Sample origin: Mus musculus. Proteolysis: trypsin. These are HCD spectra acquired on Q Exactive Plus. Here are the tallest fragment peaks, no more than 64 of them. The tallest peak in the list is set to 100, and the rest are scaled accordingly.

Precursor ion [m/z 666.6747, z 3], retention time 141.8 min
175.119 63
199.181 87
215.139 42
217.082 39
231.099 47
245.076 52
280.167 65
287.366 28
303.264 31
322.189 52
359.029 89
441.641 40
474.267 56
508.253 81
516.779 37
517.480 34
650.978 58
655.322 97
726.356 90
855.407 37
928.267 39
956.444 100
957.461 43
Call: LLGGGIESMAITEAFGEFR
Reliability: 0.90
Other contenders: none
Chemical formula: C89H140N22O28S | Calculated mass: 1996.9928 Da | Protein match: Meiotic recombination protein DMC1/LIM15 homolog (Dmc1, Q61880) | Protein positions: 111-129 | Residues whose order the peaks leave open: L1-I11, G16-E17
What each peak is: 175.119 = y1+, 199.181 = a2+, 215.139 = int. IT, 217.082 = int. ES, 231.099 = int. TE, 322.189 = y2+, 508.253 = y4+, 655.322 = y5+, 726.356 = y6+, 855.407 = y7+, 956.444 = y8+